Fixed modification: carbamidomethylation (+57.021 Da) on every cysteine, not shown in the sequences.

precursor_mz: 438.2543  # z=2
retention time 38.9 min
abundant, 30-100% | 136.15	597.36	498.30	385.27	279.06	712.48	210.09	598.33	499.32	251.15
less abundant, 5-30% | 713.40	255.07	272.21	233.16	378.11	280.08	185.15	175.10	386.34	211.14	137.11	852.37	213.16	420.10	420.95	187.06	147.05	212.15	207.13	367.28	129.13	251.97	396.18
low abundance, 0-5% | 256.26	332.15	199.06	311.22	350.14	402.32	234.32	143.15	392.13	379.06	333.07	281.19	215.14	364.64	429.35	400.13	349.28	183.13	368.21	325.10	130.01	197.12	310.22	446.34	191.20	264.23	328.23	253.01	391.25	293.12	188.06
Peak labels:
- y(1), 175.10
- y(2), 272.21
- y(3), 385.27
- y(4), 498.30
- y(5), 597.36
- y(6), 712.48
- b(2), 279.06
- b(3), 378.11
- y(2)-NH3, 255.07
- y(3)-H2O, 367.28
- a(2), 251.15
- a(3), 350.14
- b(3) 13C, 379.06
- y(3) 13C, 386.34
- y(4) 13C, 499.32
- y(5) 13C, 598.33
- y(6) 13C, 713.40
First choice: YDVILPR
Estimated confidence: 99%
Modifications: none; Monoisotopic mass: 874.4913 Da; Share of listed intensity explained: 58%; Neutral mass: 874.494 Da; Peptide ends: one end was not made by the enzyme

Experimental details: The sample originates from Sus scrofa domesticus. Conditions of this sample: strain: Duroc; material: seminal plasma extracellular vesicles; method: nano-LC C18, Orbitrap Fusion Lumos, positive mode, data-dependent acquisition. Proteolytic enzyme: trypsin. Acquired with HCD fragmentation. The fragment scans are low resolution (about ±0.5 m/z).